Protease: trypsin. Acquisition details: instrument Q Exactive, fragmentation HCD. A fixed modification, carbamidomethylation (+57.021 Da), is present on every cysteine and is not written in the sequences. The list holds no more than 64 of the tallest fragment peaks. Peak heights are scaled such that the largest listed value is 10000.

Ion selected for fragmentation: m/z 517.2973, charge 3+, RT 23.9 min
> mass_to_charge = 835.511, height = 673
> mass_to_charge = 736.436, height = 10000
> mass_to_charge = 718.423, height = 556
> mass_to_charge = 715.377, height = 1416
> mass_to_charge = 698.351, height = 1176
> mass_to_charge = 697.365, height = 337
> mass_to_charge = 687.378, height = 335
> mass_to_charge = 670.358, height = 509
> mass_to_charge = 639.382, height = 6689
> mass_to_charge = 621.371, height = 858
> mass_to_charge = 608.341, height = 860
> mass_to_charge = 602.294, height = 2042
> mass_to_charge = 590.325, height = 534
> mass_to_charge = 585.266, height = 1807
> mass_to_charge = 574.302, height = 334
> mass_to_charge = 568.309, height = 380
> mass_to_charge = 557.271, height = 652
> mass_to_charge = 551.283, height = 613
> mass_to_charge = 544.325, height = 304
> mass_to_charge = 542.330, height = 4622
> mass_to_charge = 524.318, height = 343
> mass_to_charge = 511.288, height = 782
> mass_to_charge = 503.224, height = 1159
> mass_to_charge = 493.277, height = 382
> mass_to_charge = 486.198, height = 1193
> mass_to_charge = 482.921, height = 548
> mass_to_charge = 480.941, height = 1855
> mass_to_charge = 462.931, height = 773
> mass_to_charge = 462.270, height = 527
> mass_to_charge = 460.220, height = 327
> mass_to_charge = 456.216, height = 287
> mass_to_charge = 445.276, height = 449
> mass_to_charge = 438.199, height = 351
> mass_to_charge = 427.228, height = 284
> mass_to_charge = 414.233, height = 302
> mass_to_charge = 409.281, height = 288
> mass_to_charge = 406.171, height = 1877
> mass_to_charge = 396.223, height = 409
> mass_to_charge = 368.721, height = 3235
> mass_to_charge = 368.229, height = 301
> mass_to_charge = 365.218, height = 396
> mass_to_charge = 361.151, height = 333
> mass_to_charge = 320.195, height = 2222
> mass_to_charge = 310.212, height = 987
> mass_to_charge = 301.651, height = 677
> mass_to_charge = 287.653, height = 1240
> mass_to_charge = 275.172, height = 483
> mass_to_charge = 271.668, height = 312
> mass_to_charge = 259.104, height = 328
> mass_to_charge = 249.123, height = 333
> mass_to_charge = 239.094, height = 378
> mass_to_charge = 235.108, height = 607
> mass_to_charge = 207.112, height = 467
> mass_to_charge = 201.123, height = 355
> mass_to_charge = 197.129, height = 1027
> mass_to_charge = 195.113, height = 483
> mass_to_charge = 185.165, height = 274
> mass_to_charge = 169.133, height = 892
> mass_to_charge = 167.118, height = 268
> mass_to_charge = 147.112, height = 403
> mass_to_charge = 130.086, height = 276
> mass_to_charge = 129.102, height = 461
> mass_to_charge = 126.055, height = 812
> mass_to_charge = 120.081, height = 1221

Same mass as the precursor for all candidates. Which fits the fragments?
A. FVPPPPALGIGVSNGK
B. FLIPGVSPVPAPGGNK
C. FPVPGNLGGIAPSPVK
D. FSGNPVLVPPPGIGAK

Answer: D
Matched fragment ions of the b and y series: 1 for A, 1 for B, 1 for C and 15 for D.

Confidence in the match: 99%
Matched peaks:
| m/z | ion |
|---|---|
| 120.08 | immonium F |
| 129.10 | y1-H2O |
| 130.09 | y1-NH3 |
| 147.11 | y1 |
| 167.12 | PP-CO internal |
| 169.13 | PV-CO internal |
| 195.11 | PP internal |
| 197.13 | PV internal |
| 201.12 | y2-NH3 |
| 207.11 | a2 |
| 235.11 | b2 |
| 259.10 | SGN internal |
| 271.67 | y6²⁺ |
| 275.17 | y3 |
| 310.21 | PVL internal |
| 320.20 | y7²⁺ |
| 365.22 | PPGI internal |
| 368.72 | y8²⁺ |
| 396.22 | PGIGA internal |
| 406.17 | b4 |
| 409.28 | PVLV internal |
| 445.28 | y5 |
| 462.27 | PPPGI internal |
| 486.20 | b5-NH3 |
| 493.28 | PPGIGA internal |
| 503.22 | b5 |
| 511.29 | prec-H2O³⁺ |
| 542.33 | y6 |
| 574.30 | a6 |
| 585.27 | b6-NH3 |
| 602.29 | b6 |
| 621.37 | y13-NH3²⁺ |
| 639.38 | y7 |
| 687.38 | a7 |
| 697.37 | b7-H2O |
| 698.35 | b7-NH3 |
| 715.38 | b7 |
| 736.44 | y8 |
| 835.51 | y9 |